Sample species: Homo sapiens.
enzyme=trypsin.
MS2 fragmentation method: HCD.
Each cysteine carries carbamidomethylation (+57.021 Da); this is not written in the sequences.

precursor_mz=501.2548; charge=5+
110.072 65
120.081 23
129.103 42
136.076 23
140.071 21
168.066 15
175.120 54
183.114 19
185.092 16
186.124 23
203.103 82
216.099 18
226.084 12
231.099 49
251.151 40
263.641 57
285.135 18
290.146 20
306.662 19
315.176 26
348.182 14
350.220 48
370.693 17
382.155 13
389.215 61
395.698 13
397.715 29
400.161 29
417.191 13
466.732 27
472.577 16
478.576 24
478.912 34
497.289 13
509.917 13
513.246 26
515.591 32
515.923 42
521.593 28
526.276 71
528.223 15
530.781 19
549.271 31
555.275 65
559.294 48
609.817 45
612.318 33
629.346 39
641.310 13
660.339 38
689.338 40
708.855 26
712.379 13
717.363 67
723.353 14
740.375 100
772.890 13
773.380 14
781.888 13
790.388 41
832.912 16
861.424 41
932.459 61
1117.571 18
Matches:
1) VLHFDQVTENTTGKAATYHVDR: 99%
Mods: none
Formula: C109H168N32O36
Matched intensity: 79%
Protein match: Serpin B3 (SERPINB3, P29508)
Position in protein: 56-77
Taxon: Homo sapiens
Neutral mass: 2501.238 Da
Order not fixed by the main ion series: V1-H3
Fragment assignments:
740.375 b6
203.103 int. TT
526.276 y4
717.363 y13++
110.072 imm. H
555.275 y15+++
932.459 y8
389.215 y3
263.641 y4++
175.120 y1
231.099 int. TE
350.220 b3
559.294 y10++
609.817 y11++
790.388 y6
861.424 y7
251.151 int. LH
689.338 y5
660.339 y12++
478.912 y13+++ 13C
612.318 b5
400.161 int. HFD
521.593 y14+++
466.732 y8++
513.246 int. LHFD
708.855 y13-NH3++
478.576 y13+++
120.081 imm. F
186.124 int. GK
136.076 imm. Y
290.146 y2
306.662 b5++
530.781 y9++
1117.571 y10
216.099 int. NT
285.135 int. HF
370.693 b6++
185.092 int. TT-H2O
528.223 int. HFDQ
773.380 y14-NH3++
723.353 b6-NH3
781.888 y14++
497.289 b4
712.379 a6
395.698 y6++